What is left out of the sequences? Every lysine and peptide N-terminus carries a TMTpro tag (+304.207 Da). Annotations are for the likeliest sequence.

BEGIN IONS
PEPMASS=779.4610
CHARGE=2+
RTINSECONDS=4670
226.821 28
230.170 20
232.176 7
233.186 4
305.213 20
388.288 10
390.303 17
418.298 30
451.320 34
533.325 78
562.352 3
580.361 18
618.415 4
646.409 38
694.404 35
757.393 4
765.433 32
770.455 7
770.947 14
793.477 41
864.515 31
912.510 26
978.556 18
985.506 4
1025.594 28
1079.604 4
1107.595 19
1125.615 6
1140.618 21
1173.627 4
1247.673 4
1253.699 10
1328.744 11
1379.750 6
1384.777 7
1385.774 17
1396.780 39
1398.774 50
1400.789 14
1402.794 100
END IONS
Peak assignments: y_1 at 451.320; y_2 at 580.361; y_3 at 694.404; y_5 at 912.510; y_6 at 1025.594; y_7 at 1140.618; b_1 at 418.298; b_2 at 533.325; b_3 at 646.409; b_4 at 793.477; b_5 at 864.515; b_6 at 978.556; b_7 at 1107.595; y_2-H2O at 562.352; a_1 at 390.303; a_3 at 618.415; a_7 at 1079.604; precursor-H2O++ at 770.455; precursor-NH3++ at 770.947; whole tag at 305.213
Best hit: LDLFANEK
Confidence in the match: confident
Next best: none in contention
Mods: only the fixed ones
Theoretical neutral mass: 1556.9059 Da
Error: +1.0 ppm
Explained intensity: 56%
Cleavages seen: 7 of 7
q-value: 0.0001
Precursor neutral mass: 1556.907 Da
Order not fixed by the main ion series: none

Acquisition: Digested with trypsin. Instrument | Orbitrap Fusion Lumos.